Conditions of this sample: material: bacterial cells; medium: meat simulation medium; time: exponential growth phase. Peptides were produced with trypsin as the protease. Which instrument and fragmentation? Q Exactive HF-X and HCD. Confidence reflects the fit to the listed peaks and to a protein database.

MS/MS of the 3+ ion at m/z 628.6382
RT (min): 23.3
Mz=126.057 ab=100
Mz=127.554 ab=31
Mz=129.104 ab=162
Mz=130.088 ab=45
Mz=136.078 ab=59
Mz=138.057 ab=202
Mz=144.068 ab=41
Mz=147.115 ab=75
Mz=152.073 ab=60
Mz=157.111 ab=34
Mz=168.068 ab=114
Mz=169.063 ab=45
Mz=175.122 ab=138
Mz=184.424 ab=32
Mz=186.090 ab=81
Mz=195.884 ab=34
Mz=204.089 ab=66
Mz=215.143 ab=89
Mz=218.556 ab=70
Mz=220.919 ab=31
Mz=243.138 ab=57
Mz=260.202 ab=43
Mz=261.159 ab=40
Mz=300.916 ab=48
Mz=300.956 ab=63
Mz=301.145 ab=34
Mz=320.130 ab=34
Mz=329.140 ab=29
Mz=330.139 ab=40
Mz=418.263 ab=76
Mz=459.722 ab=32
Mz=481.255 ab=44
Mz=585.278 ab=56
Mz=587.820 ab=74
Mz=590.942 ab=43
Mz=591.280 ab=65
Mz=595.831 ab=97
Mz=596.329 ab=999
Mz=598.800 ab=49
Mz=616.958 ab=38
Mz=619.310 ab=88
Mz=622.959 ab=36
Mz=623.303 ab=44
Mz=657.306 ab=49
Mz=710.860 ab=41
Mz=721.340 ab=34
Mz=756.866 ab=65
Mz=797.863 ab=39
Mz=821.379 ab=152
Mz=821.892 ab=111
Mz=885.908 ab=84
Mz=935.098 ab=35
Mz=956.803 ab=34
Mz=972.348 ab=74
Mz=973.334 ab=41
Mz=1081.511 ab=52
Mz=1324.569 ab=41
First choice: IEEAKEHEDRDEIDR
Match confidence: confident
Formula: C76H122N24O32; Calculated mass: 1882.8657 Da; Precursor neutral mass: 1882.893 Da
Assignments: y1-H2O (157.111) | y1 (175.122) | a2 (215.143) | b2 (243.138) | y7++ (459.722) | y14+++ (590.942) | y14+++ M+1 (591.280) | b10++ (619.310) | parent-NH3+++ (622.959) | y10++ (657.306) | y11++ (721.340) | y12++ (756.866) | b13++ (797.863) | y13++ (821.379) | y14++ (885.908) | b9 (1081.511)